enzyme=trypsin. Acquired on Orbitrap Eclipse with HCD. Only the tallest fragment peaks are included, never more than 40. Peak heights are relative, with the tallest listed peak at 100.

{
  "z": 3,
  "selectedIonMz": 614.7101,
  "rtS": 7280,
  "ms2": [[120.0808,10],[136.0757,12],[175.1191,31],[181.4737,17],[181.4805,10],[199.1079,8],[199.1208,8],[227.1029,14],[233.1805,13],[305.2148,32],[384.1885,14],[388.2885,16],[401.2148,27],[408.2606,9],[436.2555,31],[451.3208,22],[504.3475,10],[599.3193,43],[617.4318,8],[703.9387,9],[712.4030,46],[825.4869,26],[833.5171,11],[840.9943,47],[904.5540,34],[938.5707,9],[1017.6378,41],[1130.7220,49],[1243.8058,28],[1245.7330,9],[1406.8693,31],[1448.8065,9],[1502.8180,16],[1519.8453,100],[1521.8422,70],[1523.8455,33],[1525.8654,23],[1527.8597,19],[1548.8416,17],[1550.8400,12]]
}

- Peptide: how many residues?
  Residue count: 10.

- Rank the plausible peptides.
  (tmtpro)-MYIIIAK(tmtpro)PER (prob. 0.99)

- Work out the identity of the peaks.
  immonium Y	136.0757
y1	175.1191
int(PE-CO)	199.1079
int(PE)	227.1029
cleaved tag	305.2148
y3-NH3	384.1885
y3	401.2148
a1	408.2606
b1	436.2555
int(AK(tmtpro))	504.3475
b2	599.3193
int(IAK(tmtpro))	617.4318
y9 2+	703.9387
b3	712.4030
b4	825.4869
y4	833.5171
y5	904.5540
b5	938.5707
y6	1017.6378
y7	1130.7220
y8	1243.8058
y9	1406.8693

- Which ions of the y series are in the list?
  y1, y3, y4, y5, y6, y7, y8 and y9.

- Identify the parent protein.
  Metabotropic glutamate receptor 1 (GRM1, Q13255, Homo sapiens), residues 835 to 844 (not unique: other genes encoding it, 1).

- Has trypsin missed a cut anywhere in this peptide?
  Zero missed sites.

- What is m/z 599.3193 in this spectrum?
  At m/z 599.3193 the ion is b2, which denotes the first 2 residues (MY), charge 1+.